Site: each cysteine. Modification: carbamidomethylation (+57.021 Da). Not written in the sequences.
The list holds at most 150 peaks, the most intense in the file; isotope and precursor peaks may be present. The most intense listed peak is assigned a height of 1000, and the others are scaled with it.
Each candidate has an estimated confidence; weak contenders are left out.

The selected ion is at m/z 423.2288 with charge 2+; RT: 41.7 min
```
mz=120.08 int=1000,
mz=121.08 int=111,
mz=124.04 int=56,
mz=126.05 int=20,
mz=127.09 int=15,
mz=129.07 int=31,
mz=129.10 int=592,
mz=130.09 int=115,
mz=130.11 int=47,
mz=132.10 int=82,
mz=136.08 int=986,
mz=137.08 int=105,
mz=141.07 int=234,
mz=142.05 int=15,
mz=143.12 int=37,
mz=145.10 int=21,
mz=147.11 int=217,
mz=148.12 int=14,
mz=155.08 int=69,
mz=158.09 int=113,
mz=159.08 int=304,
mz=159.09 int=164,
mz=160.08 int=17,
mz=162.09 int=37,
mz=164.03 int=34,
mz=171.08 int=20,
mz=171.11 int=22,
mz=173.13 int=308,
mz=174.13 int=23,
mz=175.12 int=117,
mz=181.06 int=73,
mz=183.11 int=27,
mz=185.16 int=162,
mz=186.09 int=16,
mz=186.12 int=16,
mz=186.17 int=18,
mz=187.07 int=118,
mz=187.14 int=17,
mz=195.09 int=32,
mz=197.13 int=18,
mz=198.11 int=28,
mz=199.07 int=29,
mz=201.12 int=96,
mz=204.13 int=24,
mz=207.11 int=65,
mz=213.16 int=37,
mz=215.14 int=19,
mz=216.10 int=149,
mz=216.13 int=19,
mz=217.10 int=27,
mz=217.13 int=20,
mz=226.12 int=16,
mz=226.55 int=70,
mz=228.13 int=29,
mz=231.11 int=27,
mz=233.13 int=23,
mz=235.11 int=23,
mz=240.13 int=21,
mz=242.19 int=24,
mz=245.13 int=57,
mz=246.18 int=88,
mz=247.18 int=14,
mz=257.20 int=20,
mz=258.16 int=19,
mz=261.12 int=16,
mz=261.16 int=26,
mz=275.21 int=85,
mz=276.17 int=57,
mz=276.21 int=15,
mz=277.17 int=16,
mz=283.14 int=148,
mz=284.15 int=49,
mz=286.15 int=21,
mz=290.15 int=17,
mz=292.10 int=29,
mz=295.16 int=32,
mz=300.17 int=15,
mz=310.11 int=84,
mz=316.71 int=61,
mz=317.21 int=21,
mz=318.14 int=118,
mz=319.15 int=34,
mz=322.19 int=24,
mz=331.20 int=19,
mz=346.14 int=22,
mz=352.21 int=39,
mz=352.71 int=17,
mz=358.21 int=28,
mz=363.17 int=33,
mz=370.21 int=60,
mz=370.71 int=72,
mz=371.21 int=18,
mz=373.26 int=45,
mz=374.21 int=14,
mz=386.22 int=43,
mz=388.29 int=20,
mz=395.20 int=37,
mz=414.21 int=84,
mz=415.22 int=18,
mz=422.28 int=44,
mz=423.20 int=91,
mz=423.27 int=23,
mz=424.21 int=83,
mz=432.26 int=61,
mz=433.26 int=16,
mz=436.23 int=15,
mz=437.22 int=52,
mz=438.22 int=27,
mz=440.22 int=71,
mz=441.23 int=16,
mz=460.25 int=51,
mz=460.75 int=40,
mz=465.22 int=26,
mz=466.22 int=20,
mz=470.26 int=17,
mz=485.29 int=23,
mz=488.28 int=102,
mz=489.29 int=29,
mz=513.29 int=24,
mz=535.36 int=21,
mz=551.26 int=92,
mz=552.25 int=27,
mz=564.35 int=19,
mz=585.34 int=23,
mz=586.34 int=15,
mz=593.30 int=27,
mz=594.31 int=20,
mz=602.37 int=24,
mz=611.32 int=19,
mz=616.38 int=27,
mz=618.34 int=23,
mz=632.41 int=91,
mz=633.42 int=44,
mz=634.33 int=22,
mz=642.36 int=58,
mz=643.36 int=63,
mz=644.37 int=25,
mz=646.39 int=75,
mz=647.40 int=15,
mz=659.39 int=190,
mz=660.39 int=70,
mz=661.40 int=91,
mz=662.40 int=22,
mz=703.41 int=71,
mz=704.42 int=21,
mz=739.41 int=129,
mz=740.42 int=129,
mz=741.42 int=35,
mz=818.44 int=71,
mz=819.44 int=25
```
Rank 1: GEGGLWVK
Posterior probability: 98%
Elemental formula: C39H60N10O11; Monoisotopic mass: 844.4443 Da; Precursor error: -1.5 ppm; Matched intensity: 22%; Cleavages seen: 5 of 7; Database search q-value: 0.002; Protein: Carbohydrate ABC transporter ATP-binding protein, CUT1 family (Ferpe_0412, H9UAK9); Organism: Fervidobacterium pennivorans; Precursor neutral mass: 844.443 Da
Peaks accounted for:
129.10	y1-H2O
159.08	a2
147.11	y1
659.39	y6
159.09	W immonium
216.10	a3
187.07	b2
130.09	y1-NH3
246.18	y2
660.39	y6 iso1
432.26	y3
642.36	y6-NH3
130.11	y1-H2O iso1
602.37	y5
585.34	y5-NH3
160.08	a2 iso1
433.26	y3 iso1
586.34	y5-NH3 iso1
148.12	y1 iso1
247.18	y2 iso1
Probably mixed in: FSITDSKDVVR (3+), giving y1 175.12, b2 235.11, y3 373.26, y4 488.28, y5 616.38, y6 703.41, y7 818.44

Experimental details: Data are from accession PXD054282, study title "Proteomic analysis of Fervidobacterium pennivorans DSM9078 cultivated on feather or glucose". Derived from Fervidobacterium pennivorans DSM 9078. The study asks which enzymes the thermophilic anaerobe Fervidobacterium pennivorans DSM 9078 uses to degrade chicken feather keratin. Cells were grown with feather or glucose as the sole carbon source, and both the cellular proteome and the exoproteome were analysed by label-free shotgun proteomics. The sample: strain: DSM 9078; genome: CP003260. The digestion used trypsin. MS/MS acquired on Orbitrap Exploris 480.